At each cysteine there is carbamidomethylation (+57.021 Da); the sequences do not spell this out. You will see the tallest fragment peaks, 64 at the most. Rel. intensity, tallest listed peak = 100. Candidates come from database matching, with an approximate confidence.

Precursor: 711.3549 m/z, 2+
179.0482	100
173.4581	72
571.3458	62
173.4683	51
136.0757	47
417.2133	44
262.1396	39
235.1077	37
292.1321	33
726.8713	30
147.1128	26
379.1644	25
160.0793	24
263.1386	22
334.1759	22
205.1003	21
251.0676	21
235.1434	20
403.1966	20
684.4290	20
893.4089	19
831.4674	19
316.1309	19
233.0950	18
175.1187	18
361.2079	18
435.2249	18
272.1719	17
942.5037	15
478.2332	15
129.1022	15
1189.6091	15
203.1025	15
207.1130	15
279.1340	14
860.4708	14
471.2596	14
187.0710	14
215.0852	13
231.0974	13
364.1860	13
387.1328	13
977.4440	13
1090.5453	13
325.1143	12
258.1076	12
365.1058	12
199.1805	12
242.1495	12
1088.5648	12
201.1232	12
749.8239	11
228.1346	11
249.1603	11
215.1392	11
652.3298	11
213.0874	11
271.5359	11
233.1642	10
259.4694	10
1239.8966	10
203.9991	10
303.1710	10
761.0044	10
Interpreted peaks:
mz,ion
147.1128,y1
262.1396,y2
361.2079,y3
571.3458,y5
684.4290,y6
831.4674,y7
1088.5648,y9
1189.6091,y10
233.0950,b2
129.1022,y1-H2O
942.5037,y8-NH3
471.2596,y8-H2O++
215.0852,b2-H2O
316.1309,b3-H2O
205.1003,a2
Rank 1: MTTEQM(ox)LPIVDK
Conf.: 99%
Mods: oxidation on M6; Elemental formula: C60H104N14O21S2; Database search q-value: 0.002

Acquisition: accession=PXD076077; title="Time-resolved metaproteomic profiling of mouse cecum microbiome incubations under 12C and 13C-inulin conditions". Proteins were subjected to digestion with trypsin. The instrument in this experiment was Orbitrap Fusion; ions were fragmented by HCD.